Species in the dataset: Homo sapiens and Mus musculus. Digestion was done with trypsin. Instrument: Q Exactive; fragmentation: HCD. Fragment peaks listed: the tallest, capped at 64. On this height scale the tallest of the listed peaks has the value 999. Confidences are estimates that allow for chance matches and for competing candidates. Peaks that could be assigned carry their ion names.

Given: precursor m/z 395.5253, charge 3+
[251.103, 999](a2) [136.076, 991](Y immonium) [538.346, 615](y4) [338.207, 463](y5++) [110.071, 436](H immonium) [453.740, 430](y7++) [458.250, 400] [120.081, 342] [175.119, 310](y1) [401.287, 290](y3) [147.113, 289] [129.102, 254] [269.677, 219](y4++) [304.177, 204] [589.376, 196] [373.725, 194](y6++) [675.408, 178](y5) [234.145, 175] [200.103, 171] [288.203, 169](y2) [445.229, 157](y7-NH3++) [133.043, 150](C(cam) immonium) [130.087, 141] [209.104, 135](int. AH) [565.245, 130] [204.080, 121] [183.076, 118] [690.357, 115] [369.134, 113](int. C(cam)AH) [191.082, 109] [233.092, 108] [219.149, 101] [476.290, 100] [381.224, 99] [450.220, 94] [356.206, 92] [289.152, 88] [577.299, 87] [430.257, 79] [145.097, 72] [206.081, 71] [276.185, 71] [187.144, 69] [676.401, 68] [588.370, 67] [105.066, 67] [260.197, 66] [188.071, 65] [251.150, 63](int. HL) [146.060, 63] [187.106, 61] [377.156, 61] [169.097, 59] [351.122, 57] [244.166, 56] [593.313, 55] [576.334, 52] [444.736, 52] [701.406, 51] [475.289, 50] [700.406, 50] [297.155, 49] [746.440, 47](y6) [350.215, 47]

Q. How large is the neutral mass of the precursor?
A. Evaluating 3 × (m/z − 1.00728) gives 1183.554 Da.

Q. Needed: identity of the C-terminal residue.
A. Arginine (R)

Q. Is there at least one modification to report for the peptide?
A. Yes. What should be reported: carbamidomethylation on C3.

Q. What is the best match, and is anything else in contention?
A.
#1 DYC(cam)AHHLIR (99%)

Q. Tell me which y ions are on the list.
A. y1, y2, y3, y4, y5, y6 and y7.

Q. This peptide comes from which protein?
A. NADH dehydrogenase [ubiquinone] 1 beta subcomplex subunit 7 (NDUFB7, P17568, Homo sapiens), residues 57 to 65.

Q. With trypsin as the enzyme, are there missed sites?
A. Count: 0.